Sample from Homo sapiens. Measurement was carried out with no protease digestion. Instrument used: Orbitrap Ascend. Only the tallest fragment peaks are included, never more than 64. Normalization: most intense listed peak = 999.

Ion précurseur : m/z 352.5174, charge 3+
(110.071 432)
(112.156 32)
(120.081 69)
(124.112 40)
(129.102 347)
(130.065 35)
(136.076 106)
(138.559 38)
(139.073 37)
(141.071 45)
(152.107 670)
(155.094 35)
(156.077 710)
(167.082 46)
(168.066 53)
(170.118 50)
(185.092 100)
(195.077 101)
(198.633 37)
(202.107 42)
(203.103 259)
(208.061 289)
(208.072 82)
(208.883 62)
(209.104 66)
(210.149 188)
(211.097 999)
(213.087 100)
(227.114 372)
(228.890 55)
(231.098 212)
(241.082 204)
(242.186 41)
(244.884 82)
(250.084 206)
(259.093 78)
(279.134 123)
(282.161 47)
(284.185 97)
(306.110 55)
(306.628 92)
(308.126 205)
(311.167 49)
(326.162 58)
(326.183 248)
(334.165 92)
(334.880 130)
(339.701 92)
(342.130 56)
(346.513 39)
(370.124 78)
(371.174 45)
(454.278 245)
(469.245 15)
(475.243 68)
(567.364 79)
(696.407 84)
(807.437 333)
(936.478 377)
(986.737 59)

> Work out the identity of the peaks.
y(1) at 156.077 | y(2) at 227.114 | y(3) at 326.183 | y(4) at 454.278 | y(5) at 567.364 | y(5)(2+) at 284.185 | y(6) at 696.407 | b(2) at 231.098 | y(2)-H2O at 209.104 | y(6)-H2O(2+) at 339.701 | y(7)-H2O at 807.437 | y(8)-H2O at 936.478 | b(2)-H2O at 213.087 | b(3)-H2O at 342.130 | a(2) at 203.103 | precursor-H2O(3+) at 346.513 | internal-EE-H2O at 241.082 | internal-LK at 242.186 | internal-EE at 259.093 | immonium H at 110.071

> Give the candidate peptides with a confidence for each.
{"TEEELKVAH": "99%"}